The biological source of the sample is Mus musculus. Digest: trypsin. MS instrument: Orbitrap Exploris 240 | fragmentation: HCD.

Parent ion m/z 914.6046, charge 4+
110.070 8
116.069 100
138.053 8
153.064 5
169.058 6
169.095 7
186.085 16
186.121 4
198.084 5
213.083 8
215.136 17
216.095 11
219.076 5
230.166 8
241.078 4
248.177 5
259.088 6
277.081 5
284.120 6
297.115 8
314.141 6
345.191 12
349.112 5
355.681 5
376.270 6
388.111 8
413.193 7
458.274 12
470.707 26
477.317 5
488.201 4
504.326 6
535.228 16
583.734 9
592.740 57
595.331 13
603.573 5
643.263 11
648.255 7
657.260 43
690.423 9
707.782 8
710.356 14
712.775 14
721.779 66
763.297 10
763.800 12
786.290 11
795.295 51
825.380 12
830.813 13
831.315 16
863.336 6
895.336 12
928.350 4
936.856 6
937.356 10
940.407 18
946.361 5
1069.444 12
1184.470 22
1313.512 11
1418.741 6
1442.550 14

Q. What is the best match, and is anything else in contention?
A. (+229.16)-DLHDDDEDEEM(+15.99)AETADGDSM(+15.99)NVEESSQGQVP (99%)

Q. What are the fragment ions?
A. 116.069 y1; 215.136 y2; 345.191 b1; 458.274 b2; 595.331 b3; 710.356 b4; 355.681 b4++; 825.380 b5; 413.193 b5++; 940.407 b6; 470.707 b6++; 1069.444 b7; 535.228 b7++; 1184.470 b8; 592.740 b8++; 1313.512 b9; 657.260 b9++; 1442.550 b10; 721.779 b10++; 795.295 b11++; 830.813 b12++; 895.336 b13++; 583.734 b8-H2O++; 648.255 b9-H2O++; 712.775 b10-H2O++; 786.290 b11-H2O++; 936.856 b14-H2O++; 186.085 int QG; 198.084 int SQ-H2O; 216.095 int SQ; 219.076 int M(+15.99)A; 241.078 int EE-H2O; 259.088 int EE; 277.081 int EM(+15.99); 314.141 int QGQ; 349.112 int SM(+15.99)N; 110.070 immonium H; 230.166 tag ion; 831.315 b12++ 13C; 937.356 b14-H2O++ 13C

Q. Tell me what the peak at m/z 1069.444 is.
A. The ion at m/z 1069.444 is b7, corresponding to the first 7 residues (DLHDDDE), charge 1+.

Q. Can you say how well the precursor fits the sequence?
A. Calc. m/z 914.6178, error -14.4 ppm.

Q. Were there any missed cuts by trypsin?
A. Zero.